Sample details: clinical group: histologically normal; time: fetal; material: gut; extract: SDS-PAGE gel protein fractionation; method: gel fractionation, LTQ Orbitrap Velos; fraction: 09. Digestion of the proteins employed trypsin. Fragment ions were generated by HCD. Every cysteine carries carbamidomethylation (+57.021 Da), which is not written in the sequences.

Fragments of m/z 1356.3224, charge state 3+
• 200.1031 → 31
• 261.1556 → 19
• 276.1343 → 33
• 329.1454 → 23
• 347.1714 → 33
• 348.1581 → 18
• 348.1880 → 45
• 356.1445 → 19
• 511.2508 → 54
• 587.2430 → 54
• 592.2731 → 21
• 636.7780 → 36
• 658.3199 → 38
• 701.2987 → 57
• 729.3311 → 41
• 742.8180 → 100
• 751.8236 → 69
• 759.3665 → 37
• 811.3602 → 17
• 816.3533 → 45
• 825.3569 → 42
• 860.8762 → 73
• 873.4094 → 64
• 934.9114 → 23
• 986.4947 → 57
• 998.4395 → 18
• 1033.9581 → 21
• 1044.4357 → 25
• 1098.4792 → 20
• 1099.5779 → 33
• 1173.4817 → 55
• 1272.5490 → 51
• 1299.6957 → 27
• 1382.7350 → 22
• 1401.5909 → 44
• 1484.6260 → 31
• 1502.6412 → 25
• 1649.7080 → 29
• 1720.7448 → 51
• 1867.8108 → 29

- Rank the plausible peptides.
  PEEVHHGEEEVETFAFQAEIAQLM[Oxidation]SLIINTFYSNK - very strong

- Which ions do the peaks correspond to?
  742.8180 is b13-H2O++, 860.8762 is b15++, 751.8236 is b13++, 873.4094 is y7, 986.4947 is y8, 701.2987 is b12++, 1173.4817 is b10, 511.2508 is y4, 587.2430 is b10++, 1272.5490 is b11, 1720.7448 is b15, 816.3533 is b14-H2O++, 348.1880 is y3, 1401.5909 is b12, 825.3569 is b14++, 729.3311 is b6, 658.3199 is y5, 759.3665 is y6, 636.7780 is b11++, 276.1343 is int. FQ, 1099.5779 is y9, 347.1714 is int. AFQ, 1484.6260 is b13-H2O, 200.1031 is int. QA, 1867.8108 is b16, 1649.7080 is b14, 1299.6957 is y11, 1502.6412 is b13, 1044.4357 is b9, 329.1454 is int. QAE, 1382.7350 is y12-CH4SO, 1033.9581 is b18++, 592.2731 is b5, 1098.4792 is b19++, 261.1556 is y2, 356.1445 is b3, 998.4395 is b17++, 348.1581 is int. LM[Oxidation]S